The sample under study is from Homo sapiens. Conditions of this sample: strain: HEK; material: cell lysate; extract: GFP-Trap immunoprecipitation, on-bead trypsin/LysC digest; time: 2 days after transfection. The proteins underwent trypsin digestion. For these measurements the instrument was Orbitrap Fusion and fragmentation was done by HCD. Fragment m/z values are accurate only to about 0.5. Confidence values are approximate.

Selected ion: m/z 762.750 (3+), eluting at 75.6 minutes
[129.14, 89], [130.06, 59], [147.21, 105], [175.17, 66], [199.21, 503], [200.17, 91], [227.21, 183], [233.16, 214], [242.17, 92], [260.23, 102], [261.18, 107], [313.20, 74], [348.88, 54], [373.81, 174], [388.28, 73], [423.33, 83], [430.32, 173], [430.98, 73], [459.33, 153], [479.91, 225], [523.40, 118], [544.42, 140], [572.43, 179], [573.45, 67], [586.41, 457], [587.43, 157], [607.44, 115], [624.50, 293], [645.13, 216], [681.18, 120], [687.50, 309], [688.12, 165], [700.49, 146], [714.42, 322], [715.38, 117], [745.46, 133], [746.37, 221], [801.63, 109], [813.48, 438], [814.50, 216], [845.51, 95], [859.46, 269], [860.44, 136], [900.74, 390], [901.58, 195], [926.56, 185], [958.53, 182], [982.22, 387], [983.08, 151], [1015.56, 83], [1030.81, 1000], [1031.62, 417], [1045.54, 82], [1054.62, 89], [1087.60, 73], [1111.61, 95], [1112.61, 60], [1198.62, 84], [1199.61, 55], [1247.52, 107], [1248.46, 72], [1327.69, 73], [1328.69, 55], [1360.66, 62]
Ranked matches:
1. LLPYAERLDAESDLQLAQIK: secure, 98%
Mods: none; Matched intensity: 43%; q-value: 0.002; Protein match: Proteasome activator complex subunit 4 (PSME4, Q14997); Residues the ladder does not order: A5-E6, R7-E11, S12-D13
Assigned peaks:
- 129.14: y1-H2O
- 147.21: y1
- 199.21: a2
- 227.21: b2
- 242.17: y2-H2O
- 260.23: y2
- 388.28: y3
- 459.33: y4
- 572.43: y5
- 573.45: y5 M+1
- 687.50: b6
- 700.49: y6
- 813.48: y7
- 814.50: y7 M+1
- 900.74: y16^2
- 982.22: y17^2
- 1015.56: y9
- 1030.81: y18^2
- 1054.62: b9-NH3
- 1198.62: y11-NH3
- 1199.61: y11-NH3 M+1